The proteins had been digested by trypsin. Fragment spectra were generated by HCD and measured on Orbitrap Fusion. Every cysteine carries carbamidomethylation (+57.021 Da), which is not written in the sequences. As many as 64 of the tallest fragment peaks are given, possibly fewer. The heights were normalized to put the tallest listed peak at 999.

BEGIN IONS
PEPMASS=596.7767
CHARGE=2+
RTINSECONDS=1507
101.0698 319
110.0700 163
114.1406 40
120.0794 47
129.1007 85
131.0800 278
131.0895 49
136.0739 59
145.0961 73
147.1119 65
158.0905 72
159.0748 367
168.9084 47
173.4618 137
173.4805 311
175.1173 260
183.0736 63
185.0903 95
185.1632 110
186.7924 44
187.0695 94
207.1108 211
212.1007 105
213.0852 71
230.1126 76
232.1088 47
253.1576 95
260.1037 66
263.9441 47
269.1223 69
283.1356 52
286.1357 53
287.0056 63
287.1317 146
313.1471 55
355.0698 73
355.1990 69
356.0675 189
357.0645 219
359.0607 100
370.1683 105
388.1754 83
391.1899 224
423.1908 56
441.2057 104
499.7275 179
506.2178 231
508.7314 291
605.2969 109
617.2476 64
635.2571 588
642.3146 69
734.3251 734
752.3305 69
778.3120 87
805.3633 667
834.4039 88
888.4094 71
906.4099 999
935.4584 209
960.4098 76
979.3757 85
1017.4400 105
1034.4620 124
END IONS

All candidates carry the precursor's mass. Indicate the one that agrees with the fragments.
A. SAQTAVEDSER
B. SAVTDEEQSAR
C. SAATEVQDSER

The answer is A. Matched b and y ions by option: 11 for A, 3 for B and 6 for C.

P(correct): 99%
Fragment assignments: 101.0698 imm(Q) | 131.0800 a2 | 158.0905 y1-NH3 | 159.0748 b2 | 175.1173 y1 | 212.1007 int(QT-H2O) | 230.1126 int(QT) | 269.1223 b3-H2O | 287.1317 b3 | 370.1683 b4-H2O | 388.1754 b4 | 391.1899 y3 | 441.2057 b5-H2O | 506.2178 y4 | 508.7314 y9-H2O++ | 617.2476 y5-H2O | 635.2571 y5 | 734.3251 y6 | 805.3633 y7 | 888.4094 y8-H2O | 906.4099 y8 | 1017.4400 y9-NH3 | 1034.4620 y9